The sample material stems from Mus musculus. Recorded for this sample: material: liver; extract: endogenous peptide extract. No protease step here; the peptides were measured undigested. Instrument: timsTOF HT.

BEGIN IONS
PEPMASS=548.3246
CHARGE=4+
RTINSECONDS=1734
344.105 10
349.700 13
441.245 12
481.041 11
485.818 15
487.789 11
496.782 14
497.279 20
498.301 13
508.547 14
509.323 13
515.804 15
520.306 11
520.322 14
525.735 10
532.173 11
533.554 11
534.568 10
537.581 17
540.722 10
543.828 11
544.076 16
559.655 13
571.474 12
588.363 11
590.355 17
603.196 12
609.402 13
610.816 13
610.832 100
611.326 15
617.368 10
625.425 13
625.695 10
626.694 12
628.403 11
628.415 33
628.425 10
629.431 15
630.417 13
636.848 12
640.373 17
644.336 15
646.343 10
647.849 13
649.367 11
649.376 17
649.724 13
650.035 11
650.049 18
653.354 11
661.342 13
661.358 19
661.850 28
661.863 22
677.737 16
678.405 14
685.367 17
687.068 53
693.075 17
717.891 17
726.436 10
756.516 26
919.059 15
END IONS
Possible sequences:
- GHRVALRSDLDTLKGRVALL | 0.90
Modifications: none
Theoretical neutral mass: 2189.2757 Da
Precursor mass error: -2.9 ppm
Share of listed intensity explained: 35%
Bonds covered: 8 of 19
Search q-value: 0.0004
Protein match: Triokinase/FMN cyclase (Tkfc, Q8VC30)
Precursor neutral mass: 2189.269 Da
Residues whose order the peaks leave open: G1-D9, L10-D11, G15-V17
Ion assignments: 441.245 (b12+++) | 485.818 (y9++) | 496.782 (b9++) | 543.828 (p-H2O++++) | 544.076 (p-NH3++++) | 610.832 (b11++) | 625.695 (b17+++) | 628.415 (y6+) | 649.376 (b18+++) | 661.358 (b12++) | 661.863 (b12++ iso1) | 687.068 (b19+++) | 717.891 (b13++) | 756.516 (y7+)